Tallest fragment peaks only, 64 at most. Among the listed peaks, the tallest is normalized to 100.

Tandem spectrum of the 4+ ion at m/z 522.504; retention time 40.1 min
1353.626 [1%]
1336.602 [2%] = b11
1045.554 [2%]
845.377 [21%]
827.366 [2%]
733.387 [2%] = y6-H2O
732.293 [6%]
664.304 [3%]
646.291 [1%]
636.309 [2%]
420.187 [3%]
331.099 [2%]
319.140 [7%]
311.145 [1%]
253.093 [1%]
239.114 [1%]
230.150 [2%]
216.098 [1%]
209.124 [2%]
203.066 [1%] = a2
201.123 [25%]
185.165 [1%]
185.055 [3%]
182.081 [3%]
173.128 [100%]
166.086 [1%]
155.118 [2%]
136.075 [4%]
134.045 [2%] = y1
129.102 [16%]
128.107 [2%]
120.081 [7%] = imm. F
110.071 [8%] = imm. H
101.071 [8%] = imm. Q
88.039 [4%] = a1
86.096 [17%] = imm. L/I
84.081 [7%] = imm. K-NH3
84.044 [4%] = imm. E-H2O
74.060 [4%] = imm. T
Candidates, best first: {"DDDHGVKFREHQFTKID": "60%"}
Neutral mass: 2085.987 Da

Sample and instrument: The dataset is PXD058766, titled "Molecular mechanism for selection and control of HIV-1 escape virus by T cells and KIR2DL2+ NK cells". Species in the dataset: Homo sapiens and Human immunodeficiency virus 1. These peptides were analyzed without prior protease digestion. Source instrument: Q Exactive HF.